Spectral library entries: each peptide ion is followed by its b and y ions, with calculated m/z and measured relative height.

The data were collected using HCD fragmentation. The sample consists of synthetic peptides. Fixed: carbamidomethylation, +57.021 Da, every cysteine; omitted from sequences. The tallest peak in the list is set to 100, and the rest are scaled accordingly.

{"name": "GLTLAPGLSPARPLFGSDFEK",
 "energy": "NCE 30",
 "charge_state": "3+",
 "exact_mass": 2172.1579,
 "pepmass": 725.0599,
 "mz": [147.113, 171.113, 272.160, 276.155, 385.245, 423.224, 456.282, 682.354, 725.870, 782.412, 810.923, 859.449, 894.968, 951.510, 1002.033, 1039.510, 1363.700],
 "abundance": [5, 4, 9, 1, 3, 4, 5, 3, 12, 3, 7, 100, 22, 5, 4, 1, 3],
 "ann": ["y1", "b2", "b3", "y2", "b4", "y3", "b5", "y12++", "y13++", "y14++", "y15++", "y16++", "y17++", "y18++", "y19++", "y9", "y12"]}

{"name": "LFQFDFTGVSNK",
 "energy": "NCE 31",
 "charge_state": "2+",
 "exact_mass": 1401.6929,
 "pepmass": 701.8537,
 "mz": [147.113, 261.160, 348.188, 376.701, 389.218, 447.256, 504.278, 536.287, 605.325, 645.312, 651.314, 752.394, 867.421, 1014.489, 1142.548, 1289.616],
 "abundance": [20, 64, 72, 1, 36, 13, 54, 2, 51, 3, 3, 48, 65, 100, 40, 8],
 "ann": ["y1", "b2", "y3", "y7++", "b3", "y4", "y5", "b4", "y6", "y11++", "b5", "y7", "y8", "y9", "y10", "y11"]}

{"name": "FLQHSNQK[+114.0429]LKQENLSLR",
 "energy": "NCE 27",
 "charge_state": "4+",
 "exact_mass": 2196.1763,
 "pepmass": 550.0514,
 "mz": [175.119, 244.663, 261.160, 288.203, 301.685, 375.235, 488.319, 489.600, 494.283, 526.277, 532.615, 549.278, 550.825, 557.976, 570.629, 602.362, 603.662, 608.323, 646.349, 671.894, 684.043, 731.405, 733.897, 735.923, 798.418, 836.460, 855.440, 859.463, 904.990],
 "abundance": [12, 8, 30, 18, 5, 100, 41, 5, 27, 9, 7, 15, 59, 8, 8, 23, 45, 9, 84, 29, 99, 14, 8, 8, 34, 32, 43, 20, 13],
 "ann": ["y1", "y4++", "b2", "y2", "y5++", "y3", "y4", "b11+++", "y8++", "b4", "b12+++", "b8++", "y9++", "y13+++", "b13+++", "y5", "y14+++", "b14+++", "y15+++", "y10++", "y16+++", "y6", "b11++", "y11++", "b12++", "y13++", "b13++", "y7", "y14++"]}

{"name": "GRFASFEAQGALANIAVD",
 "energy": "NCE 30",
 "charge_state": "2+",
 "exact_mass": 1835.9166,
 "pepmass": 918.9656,
 "mz": [134.045, 214.130, 233.113, 304.150, 361.198, 417.234, 432.235, 497.741, 519.267, 526.251, 531.277, 561.770, 602.314, 618.312, 653.831, 666.336, 710.852, 767.394, 795.378, 802.913, 843.457, 866.416, 971.516, 994.474, 1051.496, 1122.533, 1235.617, 1306.654, 1420.697, 1476.733, 1533.781, 1604.818],
 "abundance": [3, 8, 39, 11, 5, 6, 17, 8, 11, 29, 5, 66, 2, 50, 38, 19, 46, 100, 40, 6, 2, 28, 2, 46, 14, 61, 39, 34, 37, 2, 8, 8],
 "ann": ["y1", "b2", "y2", "y3", "b3", "y4", "b4", "b9++", "b5", "b10++", "y5", "b11++", "y6", "b12++", "b13++", "b6", "b14++", "b15++", "b7", "b16++", "y9", "b8", "y10", "b9", "b10", "b11", "b12", "b13", "b14", "y15", "b15", "b16"]}

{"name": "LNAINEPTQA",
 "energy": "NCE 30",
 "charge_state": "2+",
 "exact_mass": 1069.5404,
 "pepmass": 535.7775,
 "mz": [218.114, 228.134, 299.171, 319.161, 412.255, 416.214, 526.298, 655.341, 853.441],
 "abundance": [42, 67, 100, 8, 17, 83, 17, 58, 8],
 "ann": ["y2", "b2", "b3", "y3", "b4", "y4", "b5", "b6", "b8"]}

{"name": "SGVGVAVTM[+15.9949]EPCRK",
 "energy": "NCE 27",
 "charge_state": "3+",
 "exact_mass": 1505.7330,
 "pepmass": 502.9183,
 "mz": [145.061, 147.113, 244.129, 301.151, 400.219, 469.215, 471.256, 518.749, 554.268, 560.297, 603.802, 632.313, 681.847, 689.340, 710.358, 836.375, 937.423, 1036.491, 1107.529],
 "abundance": [5, 2, 7, 7, 3, 9, 2, 13, 43, 7, 14, 100, 9, 4, 5, 3, 7, 2, 2],
 "ann": ["b2", "y1", "b3", "b4", "b5", "y7++", "b6", "y8++", "y9++", "y4", "y10++", "y11++", "y12++", "y5", "y13++", "y6", "y7", "y8", "y9"]}

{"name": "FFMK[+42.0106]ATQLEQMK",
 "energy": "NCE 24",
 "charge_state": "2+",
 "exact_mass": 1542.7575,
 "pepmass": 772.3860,
 "mz": [147.113, 278.153, 295.144, 406.212, 426.185, 535.254, 559.797, 596.290, 625.318, 648.339, 667.327, 698.852, 776.397, 877.445, 948.482, 1009.518, 1118.587, 1249.628],
 "abundance": [13, 10, 44, 13, 4, 21, 14, 29, 79, 14, 12, 18, 22, 58, 100, 4, 52, 49],
 "ann": ["y1", "y2", "b2", "y3", "b3", "y4", "y9++", "b4", "y10++", "y5", "b5", "y11++", "y6", "y7", "y8", "b8", "y9", "y10"]}

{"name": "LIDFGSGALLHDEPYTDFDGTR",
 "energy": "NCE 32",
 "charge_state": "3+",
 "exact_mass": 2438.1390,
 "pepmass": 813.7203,
 "mz": [175.119, 227.175, 333.188, 342.202, 448.215, 489.271, 595.283, 710.310, 726.805, 761.383, 783.347, 811.358, 839.889, 875.408, 903.918, 947.434, 974.421, 975.945, 1049.479, 1071.474, 1106.993, 1163.535, 1200.517, 1315.544, 1452.603, 1565.687, 1678.771],
 "abundance": [16, 56, 87, 64, 3, 2, 48, 13, 38, 10, 19, 17, 13, 4, 16, 16, 7, 44, 40, 68, 100, 11, 30, 46, 52, 17, 3],
 "ann": ["y1", "b2", "y3", "b3", "y4", "b4", "y5", "y6", "y12++", "b8", "y13++", "y7", "y14++", "y15++", "y16++", "y17++", "y8", "y18++", "y19++", "y9", "y20++", "y21++", "y10", "y11", "y12", "y13", "y14"]}

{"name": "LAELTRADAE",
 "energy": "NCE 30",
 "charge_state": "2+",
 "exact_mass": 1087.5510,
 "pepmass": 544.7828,
 "mz": [148.060, 185.128, 219.098, 314.171, 388.201, 427.255, 435.738, 561.263, 662.310, 684.404, 755.441, 775.394, 870.468, 904.437, 941.505, 975.474],
 "abundance": [23, 74, 14, 29, 1, 3, 3, 8, 47, 4, 2, 52, 15, 100, 10, 46],
 "ann": ["y1", "b2", "y2", "b3", "y7++", "b4", "b8++", "y5", "y6", "b6", "b7", "y7", "b8", "y8", "b9", "y9"]}

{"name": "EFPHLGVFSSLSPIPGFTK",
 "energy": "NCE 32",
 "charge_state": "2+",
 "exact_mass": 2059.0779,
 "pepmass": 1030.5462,
 "mz": [147.113, 248.160, 277.118, 395.229, 452.250, 511.230, 549.303, 624.314, 662.387, 681.336, 759.440, 780.404, 843.964, 846.472, 892.491, 927.472, 959.556, 966.025, 1014.504, 1046.588, 1101.536, 1133.620, 1214.620, 1280.688, 1301.652, 1379.757, 1398.705, 1436.778, 1511.789, 1549.862, 1686.921],
 "abundance": [4, 9, 5, 7, 4, 13, 100, 9, 3, 4, 15, 7, 4, 8, 12, 4, 2, 2, 3, 3, 2, 5, 2, 31, 5, 3, 2, 17, 7, 6, 2],
 "ann": ["y1", "y2", "b2", "y3", "y4", "b4", "y5", "b5", "y6", "b6", "y7", "b7", "y16++", "y8", "y17++", "b8", "y9", "y18++", "b9", "y10", "b10", "y11", "b11", "y12", "b12", "y13", "b13", "y14", "b14", "y15", "y16"]}

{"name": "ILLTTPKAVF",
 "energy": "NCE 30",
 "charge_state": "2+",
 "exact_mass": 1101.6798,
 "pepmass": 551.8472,
 "mz": [166.086, 227.175, 265.155, 340.259, 419.773, 441.307, 464.287, 542.355, 561.340, 662.387, 763.435, 838.540, 876.519, 937.608, 989.603],
 "abundance": [35, 100, 5, 10, 2, 2, 4, 2, 55, 22, 31, 12, 55, 10, 12],
 "ann": ["y1", "b2", "y2", "b3", "b8++", "b4", "y4", "b5", "y5", "y6", "y7", "b8", "y8", "b9", "y9"]}

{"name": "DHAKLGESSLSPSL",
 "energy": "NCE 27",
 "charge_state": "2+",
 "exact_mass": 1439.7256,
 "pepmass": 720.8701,
 "mz": [132.102, 219.134, 253.093, 316.187, 324.130, 403.219, 452.225, 463.222, 519.764, 563.280, 565.309, 611.807, 622.331, 655.323, 663.357, 751.373, 838.405, 876.431, 925.437, 989.515, 1038.521, 1117.610, 1125.553, 1188.647],
 "abundance": [2, 9, 13, 100, 7, 21, 3, 2, 3, 11, 6, 6, 1, 7, 2, 5, 4, 1, 3, 1, 12, 2, 43, 4],
 "ann": ["y1", "y2", "b2", "y3", "b3", "y4", "b4", "b9++", "b10++", "b11++", "b5", "b12++", "b6", "b13++", "y13++", "b7", "b8", "y9", "b9", "y10", "b10", "y11", "b11", "y12"]}

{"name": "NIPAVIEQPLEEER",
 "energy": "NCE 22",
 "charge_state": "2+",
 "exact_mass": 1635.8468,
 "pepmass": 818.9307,
 "mz": [228.134, 495.293, 608.377, 705.367, 772.384, 865.478, 900.442, 1029.485, 1142.569, 1241.637, 1312.674, 1409.727],
 "abundance": [4, 4, 2, 100, 5, 1, 4, 7, 9, 3, 1, 13],
 "ann": ["b2", "b5", "b6", "y12++", "y6", "b8", "y7", "y8", "y9", "y10", "y11", "y12"]}